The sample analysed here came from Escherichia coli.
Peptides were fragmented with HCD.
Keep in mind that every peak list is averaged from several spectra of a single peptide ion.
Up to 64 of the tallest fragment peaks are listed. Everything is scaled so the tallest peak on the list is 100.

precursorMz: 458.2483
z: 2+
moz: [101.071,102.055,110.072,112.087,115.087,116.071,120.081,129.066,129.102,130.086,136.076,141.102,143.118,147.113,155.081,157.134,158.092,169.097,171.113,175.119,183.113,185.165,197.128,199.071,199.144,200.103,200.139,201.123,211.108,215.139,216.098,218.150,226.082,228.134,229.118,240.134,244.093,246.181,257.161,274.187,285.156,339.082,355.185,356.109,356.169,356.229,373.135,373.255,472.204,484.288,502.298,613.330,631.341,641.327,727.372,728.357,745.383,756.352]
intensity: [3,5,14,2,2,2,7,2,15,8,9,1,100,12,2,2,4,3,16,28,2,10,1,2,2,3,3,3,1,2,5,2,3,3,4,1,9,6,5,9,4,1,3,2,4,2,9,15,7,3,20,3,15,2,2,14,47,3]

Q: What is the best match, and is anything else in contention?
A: GINEEVVR
Conf.: confident

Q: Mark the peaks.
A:
143.118 → a2
745.383 → y6
175.119 → y1
502.298 → y4
171.113 → b2
631.341 → y5
373.255 → y3
728.357 → y6-17
244.093 → int(NE)
373.135 → int(NEE)
274.187 → y2
472.204 → int(NEEV)
102.055 → immonium E
216.098 → int(NE-28)
257.161 → a3
229.118 → int(EV)
158.092 → y1-17
285.156 → b3
226.082 → int(NE-18)
201.123 → int(EV-28)
228.134 → int(IN)
484.288 → y4-18
200.139 → int(IN-28)
613.330 → y5-18
112.087 → immonium R-17
199.144 → int(VV)
356.229 → y3-17
727.372 → y6-18
211.108 → int(EV-18)

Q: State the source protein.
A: Iron-sulfur cluster assembly protein SufB (sufB, P77522), residues 37 to 44.

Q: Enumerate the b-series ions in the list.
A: b2 and b3.

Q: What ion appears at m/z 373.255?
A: m/z 373.255 corresponds to y3, i.e. the last 3 residues (VVR), charge 1+.

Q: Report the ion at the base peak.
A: m/z 143.118 is labelled a2, which refers to the first 2 residues (GI), charge 1+, minus CO.